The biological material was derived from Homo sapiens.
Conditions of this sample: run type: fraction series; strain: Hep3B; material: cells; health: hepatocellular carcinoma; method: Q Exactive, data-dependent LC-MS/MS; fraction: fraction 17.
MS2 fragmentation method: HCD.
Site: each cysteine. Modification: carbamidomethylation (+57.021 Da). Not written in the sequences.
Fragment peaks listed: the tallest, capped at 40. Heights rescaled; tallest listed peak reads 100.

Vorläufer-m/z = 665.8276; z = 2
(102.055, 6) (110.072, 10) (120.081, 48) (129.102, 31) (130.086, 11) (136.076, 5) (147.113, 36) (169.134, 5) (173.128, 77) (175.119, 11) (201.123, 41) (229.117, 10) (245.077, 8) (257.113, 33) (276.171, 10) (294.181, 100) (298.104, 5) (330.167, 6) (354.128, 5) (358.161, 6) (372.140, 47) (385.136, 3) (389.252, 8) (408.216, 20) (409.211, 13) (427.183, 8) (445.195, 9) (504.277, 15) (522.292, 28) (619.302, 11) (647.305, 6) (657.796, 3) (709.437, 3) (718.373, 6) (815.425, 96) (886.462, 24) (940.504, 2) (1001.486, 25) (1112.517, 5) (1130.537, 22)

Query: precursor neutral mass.
1329.641 Da, i.e. (m/z − 1.00728) × 2.

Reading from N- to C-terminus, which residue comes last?
Arginine, written R.

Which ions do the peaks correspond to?
102.055  immonium E
173.128  a2
175.119  y1
201.123  b2
229.117  int DL
245.077  int ED
276.171  y2
330.167  b3
358.161  int LED
389.252  y3
408.216  y7²⁺
427.183  b4-H2O
445.195  b4
504.277  y4
619.302  y5
718.373  y6
815.425  y7
886.462  y8
1001.486  y9
1112.517  y10-H2O
1130.537  y10

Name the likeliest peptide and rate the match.
SLEDAPVDDLTR
How sure: very high, 99%
Lower-ranked matches: nothing close

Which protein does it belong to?
Zinc finger CCCH-type antiviral protein 1 (ZC3HAV1, Q7Z2W4), residues 284 to 295.